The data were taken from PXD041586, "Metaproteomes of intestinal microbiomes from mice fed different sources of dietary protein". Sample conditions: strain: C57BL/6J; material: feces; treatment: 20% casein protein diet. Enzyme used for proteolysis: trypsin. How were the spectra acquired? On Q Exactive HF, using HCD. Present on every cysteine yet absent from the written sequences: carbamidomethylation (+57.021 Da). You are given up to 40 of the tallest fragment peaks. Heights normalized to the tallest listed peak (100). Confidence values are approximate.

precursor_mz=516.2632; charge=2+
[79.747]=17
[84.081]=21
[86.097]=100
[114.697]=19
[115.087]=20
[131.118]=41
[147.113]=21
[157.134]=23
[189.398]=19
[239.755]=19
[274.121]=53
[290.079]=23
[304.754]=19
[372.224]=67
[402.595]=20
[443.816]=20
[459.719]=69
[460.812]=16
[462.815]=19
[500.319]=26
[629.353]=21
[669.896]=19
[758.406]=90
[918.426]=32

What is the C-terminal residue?
Lysine [K].

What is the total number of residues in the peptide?
The peptide has 8 residues.

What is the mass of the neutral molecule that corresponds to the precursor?
Computed: 1030.512 Da. Method: (m/z − 1.00728) × 2.

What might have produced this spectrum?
{"LCEEKPQK": 0.99}

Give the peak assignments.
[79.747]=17 [unknown]
[84.081]=21 [K-17 immonium]
[86.097]=100 [L/I immonium]
[114.697]=19 [unknown]
[115.087]=20 [unknown]
[131.118]=41 [unknown]
[147.113]=21 [y1]
[157.134]=23 [unknown]
[189.398]=19 [unknown]
[239.755]=19 [unknown]
[274.121]=53 [b2]
[290.079]=23 [internal CE]
[304.754]=19 [unknown]
[372.224]=67 [y3]
[402.595]=20 [unknown]
[443.816]=20 [unknown]
[459.719]=69 [y7^2+]
[460.812]=16 [unknown]
[462.815]=19 [unknown]
[500.319]=26 [y4]
[629.353]=21 [y5]
[669.896]=19 [unknown]
[758.406]=90 [y6]
[918.426]=32 [y7]

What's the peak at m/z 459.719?
The peak at m/z 459.719 comes from y7^2+, that is, the last 7 residues (CEEKPQK), charge 2+.

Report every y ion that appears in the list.
y1, y3, y4, y5, y6 and y7.